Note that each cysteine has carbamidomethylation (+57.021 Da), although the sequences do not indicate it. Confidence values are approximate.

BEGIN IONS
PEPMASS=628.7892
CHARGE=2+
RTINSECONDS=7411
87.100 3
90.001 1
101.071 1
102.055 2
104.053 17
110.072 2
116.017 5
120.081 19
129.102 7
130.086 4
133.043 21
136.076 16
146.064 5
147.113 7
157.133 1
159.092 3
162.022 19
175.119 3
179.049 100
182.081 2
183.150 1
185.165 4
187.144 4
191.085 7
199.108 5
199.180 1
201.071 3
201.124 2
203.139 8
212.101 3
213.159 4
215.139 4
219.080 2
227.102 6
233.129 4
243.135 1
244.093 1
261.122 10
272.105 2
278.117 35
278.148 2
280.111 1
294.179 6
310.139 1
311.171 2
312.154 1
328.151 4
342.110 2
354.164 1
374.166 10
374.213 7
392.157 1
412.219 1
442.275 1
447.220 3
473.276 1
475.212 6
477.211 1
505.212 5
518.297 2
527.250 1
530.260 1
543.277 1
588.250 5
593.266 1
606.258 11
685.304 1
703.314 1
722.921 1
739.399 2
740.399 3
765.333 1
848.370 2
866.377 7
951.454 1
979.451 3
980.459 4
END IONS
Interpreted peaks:
y1 +C	179.049
y2 +V	278.117
b2 +TP	199.108
b3 +E	328.151
b4 +F	475.212
b5 +M	606.258
b6 +P	703.314
b7 +Y	866.377
b8 +I	979.451
b3-H2O	310.139
b5-H2O	588.250
b6-H2O	685.304
b7-H2O	848.370
int. IV-CO	185.165
int. IV	213.159
int. PE	227.102
int. PY-CO	233.129
int. PY	261.122
int. PYIV	473.276
int. PEFM	505.212
imm. E	102.055
imm. M	104.053
imm. F	120.081
imm. C(cam)	133.043
imm. Y	136.076
b8 iso1	980.459
Peptide: TPEFMPYIVC
Chance of being right: 99%
Mass error: +1.7 ppm
Matched intensity: 66%
Cleavages seen: 8 of 9
Termini: one end was not made by the enzyme

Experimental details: The sample derives from Nematostella vectensis. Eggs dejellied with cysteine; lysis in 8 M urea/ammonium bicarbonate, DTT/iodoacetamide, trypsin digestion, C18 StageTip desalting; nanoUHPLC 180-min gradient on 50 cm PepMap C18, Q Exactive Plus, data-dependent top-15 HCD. Protease: trypsin. For these spectra the fragmentation method was HCD.